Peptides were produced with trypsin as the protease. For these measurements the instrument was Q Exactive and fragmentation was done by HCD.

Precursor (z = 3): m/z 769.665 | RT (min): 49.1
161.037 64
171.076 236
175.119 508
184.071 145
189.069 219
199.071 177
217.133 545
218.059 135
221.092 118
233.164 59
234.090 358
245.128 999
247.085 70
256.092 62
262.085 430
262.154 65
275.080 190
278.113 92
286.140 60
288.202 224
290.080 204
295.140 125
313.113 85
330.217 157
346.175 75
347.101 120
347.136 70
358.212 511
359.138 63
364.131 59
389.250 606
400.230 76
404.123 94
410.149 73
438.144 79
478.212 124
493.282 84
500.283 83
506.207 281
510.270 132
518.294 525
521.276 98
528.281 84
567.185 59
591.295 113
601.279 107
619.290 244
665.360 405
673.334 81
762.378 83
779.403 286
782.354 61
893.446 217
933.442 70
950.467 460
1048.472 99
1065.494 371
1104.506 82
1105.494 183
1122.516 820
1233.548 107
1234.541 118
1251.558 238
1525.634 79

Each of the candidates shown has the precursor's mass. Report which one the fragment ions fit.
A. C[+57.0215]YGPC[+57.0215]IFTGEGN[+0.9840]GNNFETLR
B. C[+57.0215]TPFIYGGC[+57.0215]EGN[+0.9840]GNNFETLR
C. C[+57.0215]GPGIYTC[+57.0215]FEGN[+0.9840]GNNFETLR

It is B, C[+57.0215]TPFIYGGC[+57.0215]EGN[+0.9840]GNNFETLR. Matching the b and y ions to the spectrum gives 11 for A, 17 for B and 12 for C.

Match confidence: very strong, 99%
Fragment ions: 245.128 (int. PF) | 1122.516 (y10) | 389.250 (y3) | 217.133 (int. PF-CO) | 518.294 (y4) | 358.212 (int. PFI) | 175.119 (y1) | 950.467 (y8) | 262.085 (b2) | 665.360 (y5) | 1065.494 (y9) | 234.090 (a2) | 779.403 (y6) | 506.207 (b4) | 619.290 (b5) | 1251.558 (y11) | 288.202 (y2) | 893.446 (y7) | 290.080 (int. C[+57.0215]E) | 275.080 (int. GGC[+57.0215]) | 1105.494 (y10-NH3) | 218.059 (int. GC[+57.0215]) | 478.212 (a4) | 347.101 (int. GC[+57.0215]E) | 1234.541 (y11-NH3) | 221.092 (int. YG) | 591.295 (a5) | 601.279 (b5-H2O) | 1233.548 (y11-H2O) | 1048.472 (y9-NH3) | 521.276 (int. PFIY) | 404.123 (int. GGC[+57.0215]E) | 278.113 (int. YGG) | 762.378 (y6-NH3) | 500.283 (y4-H2O) | 1104.506 (y10-H2O) | 438.144 (int. YGGC[+57.0215]) | 1525.634 (y14) | 346.175 (int. TPF) | 933.442 (y8-NH3) | 359.138 (b3) | 782.354 (b6)